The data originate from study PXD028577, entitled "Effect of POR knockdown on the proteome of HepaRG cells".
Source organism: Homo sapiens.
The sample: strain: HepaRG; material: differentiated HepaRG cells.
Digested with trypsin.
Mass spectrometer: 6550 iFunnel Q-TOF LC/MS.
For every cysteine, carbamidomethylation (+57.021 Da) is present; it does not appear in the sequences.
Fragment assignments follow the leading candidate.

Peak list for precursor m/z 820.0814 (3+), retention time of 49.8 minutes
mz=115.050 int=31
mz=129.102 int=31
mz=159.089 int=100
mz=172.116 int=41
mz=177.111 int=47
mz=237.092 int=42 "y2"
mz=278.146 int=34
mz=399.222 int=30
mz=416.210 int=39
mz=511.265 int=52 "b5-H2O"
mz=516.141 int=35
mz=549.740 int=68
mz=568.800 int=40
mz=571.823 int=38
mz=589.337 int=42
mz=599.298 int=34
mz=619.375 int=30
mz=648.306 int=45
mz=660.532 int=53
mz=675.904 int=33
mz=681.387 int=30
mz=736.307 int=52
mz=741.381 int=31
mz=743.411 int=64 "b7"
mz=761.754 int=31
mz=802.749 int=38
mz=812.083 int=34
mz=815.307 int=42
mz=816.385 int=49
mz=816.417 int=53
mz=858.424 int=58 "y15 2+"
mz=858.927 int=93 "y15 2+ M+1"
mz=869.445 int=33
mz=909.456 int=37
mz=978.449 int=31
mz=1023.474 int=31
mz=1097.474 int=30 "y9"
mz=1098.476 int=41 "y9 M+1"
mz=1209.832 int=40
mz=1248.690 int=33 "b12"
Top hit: AGWTIITPPTPIIPDDHPLWMS [0.60]; else none of these [0.40]